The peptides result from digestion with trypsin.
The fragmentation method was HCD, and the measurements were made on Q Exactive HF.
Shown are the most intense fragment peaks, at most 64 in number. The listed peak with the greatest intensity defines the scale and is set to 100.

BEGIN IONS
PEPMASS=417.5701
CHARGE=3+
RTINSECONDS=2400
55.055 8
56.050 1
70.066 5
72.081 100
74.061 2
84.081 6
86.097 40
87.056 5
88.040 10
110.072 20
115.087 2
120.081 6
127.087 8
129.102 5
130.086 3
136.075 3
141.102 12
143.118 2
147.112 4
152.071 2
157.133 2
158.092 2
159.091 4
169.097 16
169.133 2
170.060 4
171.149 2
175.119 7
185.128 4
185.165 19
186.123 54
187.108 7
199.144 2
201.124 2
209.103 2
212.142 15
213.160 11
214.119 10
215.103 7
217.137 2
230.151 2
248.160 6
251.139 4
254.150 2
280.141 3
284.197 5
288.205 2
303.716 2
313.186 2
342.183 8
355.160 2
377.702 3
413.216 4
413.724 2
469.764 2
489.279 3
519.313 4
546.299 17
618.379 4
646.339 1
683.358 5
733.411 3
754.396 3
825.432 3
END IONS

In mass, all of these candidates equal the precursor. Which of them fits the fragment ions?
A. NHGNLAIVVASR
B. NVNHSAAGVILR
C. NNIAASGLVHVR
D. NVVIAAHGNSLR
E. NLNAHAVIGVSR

D fits best.

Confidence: confident
Peak assignments:
175.119 → y1+
288.205 → y2+
489.279 → y4+
546.299 → y5+
683.358 → y6+
342.183 → y6++
754.396 → y7+
377.702 → y7++
825.432 → y8+
413.216 → y8++
469.764 → y9++
214.119 → b2+
313.186 → b3+
158.092 → y1-NH3+
87.056 → a1+
186.123 → a2+
157.133 → internal IA-CO
171.149 → internal VV-CO
185.128 → internal IA
185.165 → internal VI-CO
199.144 → internal VV
201.124 → internal SL
209.103 → internal AH
213.160 → internal VI
280.141 → internal AAH
284.197 → internal VIA
72.081 → Imm-V
86.097 → Imm-L/I
110.072 → Imm-H